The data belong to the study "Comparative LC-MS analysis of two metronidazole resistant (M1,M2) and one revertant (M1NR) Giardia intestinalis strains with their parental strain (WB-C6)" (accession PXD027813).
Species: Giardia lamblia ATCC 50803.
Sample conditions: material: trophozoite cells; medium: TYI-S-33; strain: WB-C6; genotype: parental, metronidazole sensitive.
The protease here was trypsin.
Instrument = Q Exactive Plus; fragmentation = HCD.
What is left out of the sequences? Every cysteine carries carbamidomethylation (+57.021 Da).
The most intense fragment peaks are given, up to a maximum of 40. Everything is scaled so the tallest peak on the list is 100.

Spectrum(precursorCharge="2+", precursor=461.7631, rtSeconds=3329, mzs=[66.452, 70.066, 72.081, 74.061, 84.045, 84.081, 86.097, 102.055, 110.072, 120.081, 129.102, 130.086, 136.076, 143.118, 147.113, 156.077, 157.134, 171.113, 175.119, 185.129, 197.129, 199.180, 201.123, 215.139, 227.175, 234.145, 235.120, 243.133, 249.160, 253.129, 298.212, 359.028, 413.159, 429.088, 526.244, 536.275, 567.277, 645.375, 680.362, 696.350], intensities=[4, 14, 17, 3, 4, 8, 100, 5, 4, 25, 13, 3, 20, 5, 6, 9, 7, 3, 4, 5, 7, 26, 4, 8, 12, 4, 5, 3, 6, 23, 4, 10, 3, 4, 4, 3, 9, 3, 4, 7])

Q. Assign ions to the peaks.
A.
* 156.077 = y_1
* 253.129 = y_2
* 413.159 = y_3
* 526.244 = y_4
* 696.350 = y_6
* 227.175 = b_2
* 298.212 = b_3
* 235.120 = y_2-H2O
* 199.180 = a_2
* 143.118 = AV-CO internal
* 157.134 = LA-CO internal
* 171.113 = AV internal
* 185.129 = LA internal
* 70.066 = immonium P
* 72.081 = immonium V
* 86.097 = immonium L/I
* 110.072 = immonium H

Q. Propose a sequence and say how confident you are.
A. LLAVICPH
Confidence: 0.99
Competing matches: none in contention

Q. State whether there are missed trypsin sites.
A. Count: 0.

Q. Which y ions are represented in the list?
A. y1, y2, y3, y4 and y6.